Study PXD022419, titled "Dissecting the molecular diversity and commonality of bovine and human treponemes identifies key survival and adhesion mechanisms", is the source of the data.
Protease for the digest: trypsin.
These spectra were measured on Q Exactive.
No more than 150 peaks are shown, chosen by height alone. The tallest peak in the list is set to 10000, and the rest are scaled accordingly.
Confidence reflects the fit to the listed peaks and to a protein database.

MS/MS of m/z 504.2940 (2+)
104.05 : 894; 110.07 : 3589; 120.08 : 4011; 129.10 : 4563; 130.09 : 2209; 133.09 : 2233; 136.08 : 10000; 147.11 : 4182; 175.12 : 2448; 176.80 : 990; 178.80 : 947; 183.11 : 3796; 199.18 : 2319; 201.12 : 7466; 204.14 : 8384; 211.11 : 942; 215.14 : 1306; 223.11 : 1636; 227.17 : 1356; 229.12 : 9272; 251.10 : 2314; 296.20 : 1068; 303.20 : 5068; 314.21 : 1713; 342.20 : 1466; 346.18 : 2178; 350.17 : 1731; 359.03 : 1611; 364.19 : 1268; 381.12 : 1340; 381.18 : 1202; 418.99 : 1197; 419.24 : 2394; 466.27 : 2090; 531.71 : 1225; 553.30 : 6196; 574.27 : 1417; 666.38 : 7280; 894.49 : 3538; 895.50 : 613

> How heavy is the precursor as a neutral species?
A neutral mass of 1006.573 Da follows from (m/z − 1.00728) × 2.

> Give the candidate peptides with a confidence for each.
IDILSYVGK
Est. probability: 0.99

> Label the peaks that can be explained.
147.11 -> y1 +K; 204.14 -> y2 +G; 303.20 -> y3 +V; 466.27 -> y4 +Y; 553.30 -> y5 +S; 666.38 -> y6 +L; 894.49 -> y8 +DI; 229.12 -> b2 +ID; 342.20 -> b3 +I; 129.10 -> y1-18; 130.09 -> y1-17; 211.11 -> b2-18; 201.12 -> a2; 314.21 -> a3; 199.18 -> internal IL-28; 223.11 -> internal SY-28; 227.17 -> internal IL; 251.10 -> internal SY; 346.18 -> internal LSY-18; 350.17 -> internal SYV; 364.19 -> internal LSY; 136.08 -> immonium Y; 895.50 -> y8 isotope

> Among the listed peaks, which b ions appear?
b2 and b3.

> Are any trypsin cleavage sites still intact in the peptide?
Missed sites: 0.

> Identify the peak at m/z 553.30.
m/z 553.30: y5, the last 5 residues (SYVGK), charge 1+.